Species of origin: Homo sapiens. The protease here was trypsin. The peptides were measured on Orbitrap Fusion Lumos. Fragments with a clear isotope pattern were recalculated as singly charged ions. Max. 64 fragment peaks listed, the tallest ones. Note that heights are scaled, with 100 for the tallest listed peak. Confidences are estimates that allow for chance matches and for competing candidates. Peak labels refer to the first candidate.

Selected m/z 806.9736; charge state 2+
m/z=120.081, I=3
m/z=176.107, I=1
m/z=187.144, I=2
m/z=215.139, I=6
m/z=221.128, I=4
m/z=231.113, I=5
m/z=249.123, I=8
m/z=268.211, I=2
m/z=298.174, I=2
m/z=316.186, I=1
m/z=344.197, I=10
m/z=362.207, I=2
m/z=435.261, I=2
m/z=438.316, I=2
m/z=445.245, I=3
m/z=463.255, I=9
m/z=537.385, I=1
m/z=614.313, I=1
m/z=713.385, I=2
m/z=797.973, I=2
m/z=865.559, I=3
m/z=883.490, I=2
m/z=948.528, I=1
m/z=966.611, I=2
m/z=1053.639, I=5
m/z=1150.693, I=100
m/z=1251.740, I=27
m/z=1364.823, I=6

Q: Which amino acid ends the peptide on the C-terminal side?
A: Lysine, symbol K.

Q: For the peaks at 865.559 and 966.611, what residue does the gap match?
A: The observed gap, 101.052, agrees with the residue mass of threonine (T), 101.048.

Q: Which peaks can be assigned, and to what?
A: {"y2 +LK[Label:13C(6)15N(2)]": 268.211, "y4 +GI": 438.316, "y5 +V": 537.385, "y8 +TQV": 865.559, "y9 +T": 966.611, "y10 +S": 1053.639, "y11 +P": 1150.693, "y12 +T": 1251.740, "y13 +I": 1364.823, "b2 +FT": 249.123, "b3 +I": 362.207, "b4 +T": 463.255, "b2-H2O": 231.113, "b3-H2O": 344.197, "b4-H2O": 445.245, "a2": 221.128, "a4": 435.261, "parent-H2O++": 797.973, "internal-TI-CO": 187.144, "internal-TI": 215.139, "internal-TIT-H2O": 298.174, "internal-TIT": 316.186, "internal-PSTTQV": 614.313, "Imm-F": 120.081}

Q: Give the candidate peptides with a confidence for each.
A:
  FTITPSTTQVVGILK[Label:13C(6)15N(2)] [almost certain, 99%]

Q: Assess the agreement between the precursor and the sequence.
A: The calculated m/z is 806.9736, so the error is 0.0 ppm.